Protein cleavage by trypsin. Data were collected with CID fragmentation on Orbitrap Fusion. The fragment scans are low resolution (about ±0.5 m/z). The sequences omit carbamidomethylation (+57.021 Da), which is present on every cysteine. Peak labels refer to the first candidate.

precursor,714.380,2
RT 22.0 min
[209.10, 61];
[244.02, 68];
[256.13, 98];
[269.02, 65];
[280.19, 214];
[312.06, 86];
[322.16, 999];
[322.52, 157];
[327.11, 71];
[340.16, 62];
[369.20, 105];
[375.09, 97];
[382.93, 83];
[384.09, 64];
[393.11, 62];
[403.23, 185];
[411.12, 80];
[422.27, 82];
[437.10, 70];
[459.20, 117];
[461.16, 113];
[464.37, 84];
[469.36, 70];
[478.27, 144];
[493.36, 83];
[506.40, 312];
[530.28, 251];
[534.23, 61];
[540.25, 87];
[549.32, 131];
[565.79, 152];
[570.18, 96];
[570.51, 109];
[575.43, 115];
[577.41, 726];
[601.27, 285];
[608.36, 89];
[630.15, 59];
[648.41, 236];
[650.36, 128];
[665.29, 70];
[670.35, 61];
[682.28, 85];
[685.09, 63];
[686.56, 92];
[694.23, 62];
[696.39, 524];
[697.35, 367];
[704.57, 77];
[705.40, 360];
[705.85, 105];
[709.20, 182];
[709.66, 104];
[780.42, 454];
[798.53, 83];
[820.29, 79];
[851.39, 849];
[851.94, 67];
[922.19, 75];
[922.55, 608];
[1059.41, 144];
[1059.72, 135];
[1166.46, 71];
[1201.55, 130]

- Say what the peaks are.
  608.36 y(6), 709.20 y(7) +T, 780.42 y(8) +A, 851.39 y(9) +A, 922.55 y(10) +A, 1059.41 y(11) +H, 530.28 y(11)(2+), 565.79 y(12)(2+) +A, 1201.55 y(13) +A, 601.27 y(13)(2+), 369.20 b(4), 506.40 b(5) +H, 577.41 b(6) +A, 648.41 b(7) +A, 820.29 b(9) +AT, 1166.46 b(13), 244.02 y(2)-H2O, 403.23 y(4)-NH3, 209.10 b(2)-H2O, 280.19 b(3)-H2O, 478.27 a(5), 549.32 a(6), 705.40 precursor-H2O(2+)

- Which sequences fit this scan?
  LIAAHAAATSTASSR (0.99)

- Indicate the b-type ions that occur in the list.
  b4, b5, b6, b7, b9 and b13.

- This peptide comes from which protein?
  Uncharacterized protein (AB1Y20_006466, A0AB34J0E2), residues 285 to 299.